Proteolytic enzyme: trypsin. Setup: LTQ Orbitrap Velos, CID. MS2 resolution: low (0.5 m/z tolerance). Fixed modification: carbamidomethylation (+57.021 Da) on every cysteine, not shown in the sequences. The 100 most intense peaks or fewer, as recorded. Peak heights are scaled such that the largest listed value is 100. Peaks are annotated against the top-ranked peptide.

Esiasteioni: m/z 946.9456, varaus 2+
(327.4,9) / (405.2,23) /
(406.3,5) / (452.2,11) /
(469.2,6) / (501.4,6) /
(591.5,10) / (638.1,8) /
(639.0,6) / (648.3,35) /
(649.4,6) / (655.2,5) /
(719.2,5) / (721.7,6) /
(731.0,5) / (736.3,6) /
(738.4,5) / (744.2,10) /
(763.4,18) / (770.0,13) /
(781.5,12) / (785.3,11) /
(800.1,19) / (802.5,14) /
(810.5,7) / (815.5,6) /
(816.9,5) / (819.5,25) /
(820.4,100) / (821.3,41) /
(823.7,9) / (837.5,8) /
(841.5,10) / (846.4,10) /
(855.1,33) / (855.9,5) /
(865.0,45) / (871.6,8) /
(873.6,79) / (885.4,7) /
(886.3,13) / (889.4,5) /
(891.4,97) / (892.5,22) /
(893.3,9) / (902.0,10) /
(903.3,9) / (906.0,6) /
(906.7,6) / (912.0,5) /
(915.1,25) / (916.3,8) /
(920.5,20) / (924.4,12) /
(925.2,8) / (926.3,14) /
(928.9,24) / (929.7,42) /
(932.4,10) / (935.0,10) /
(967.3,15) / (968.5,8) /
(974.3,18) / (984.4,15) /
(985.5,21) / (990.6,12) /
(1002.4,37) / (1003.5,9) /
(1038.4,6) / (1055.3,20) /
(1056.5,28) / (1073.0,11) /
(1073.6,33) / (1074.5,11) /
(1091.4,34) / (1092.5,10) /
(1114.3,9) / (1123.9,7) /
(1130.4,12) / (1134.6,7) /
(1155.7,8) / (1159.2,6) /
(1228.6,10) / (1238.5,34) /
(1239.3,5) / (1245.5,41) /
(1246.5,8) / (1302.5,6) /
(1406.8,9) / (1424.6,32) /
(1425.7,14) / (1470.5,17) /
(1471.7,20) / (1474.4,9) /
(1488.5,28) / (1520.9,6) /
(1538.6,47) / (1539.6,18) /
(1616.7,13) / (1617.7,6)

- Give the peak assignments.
  y3 +KEE	405.2
y5 +GW	648.3
y6 +D	763.4
y7 +G	820.4
y8 +A	891.4
y9 +V	990.6
y10 +T	1091.4
y11 +M[+15.9949]	1238.5
y12 +W	1424.6
y13 +N	1538.6
y13²⁺	770.0
y14²⁺ +V	819.5
y15²⁺ +A	855.1
b5	469.2
b6 +W	655.2
b7 +M[+15.9949]	802.5
b8 +T	903.3
b9 +V	1002.4
b10 +A	1073.6
b11 +G	1130.4
b12 +D	1245.5
b13 +G	1302.5
b14 +W	1488.5
b15 +K	1616.7
b16²⁺ +E	873.6
y14-H2O²⁺	810.5
b5-NH3	452.2
b6-NH3	638.1
b7-NH3	785.3
b8-H2O	885.4
b8-NH3	886.3
b9-H2O	984.4
b9-NH3	985.5
b10-NH3	1056.5
b12-NH3	1228.6
b14-NH3	1471.7
a4	327.4
y3 iso1	406.3
y5 iso1	649.4
y7 iso1	821.3
y8 iso1	892.5
b9 iso1	1003.5
b10 iso1	1074.5
y10 iso1	1092.5
y11 iso1	1239.3
b12 iso1	1246.5
y12 iso1	1425.7
y13 iso1	1539.6
b15 iso1	1617.7

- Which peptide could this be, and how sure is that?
  LAAVNWM[+15.9949]TVAGDGWKEE (99%)

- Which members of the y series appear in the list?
  y3, y5, y6, y7, y8, y9, y10, y11, y12, y13, y14 and y15.

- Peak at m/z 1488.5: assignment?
  For m/z 1488.5, the assignment is b14: the first 14 residues (LAAVNWMTVAGDGW), charge 1+.

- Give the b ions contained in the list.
  b5, b6, b7, b8, b9, b10, b11, b12, b13, b14, b15 and b16.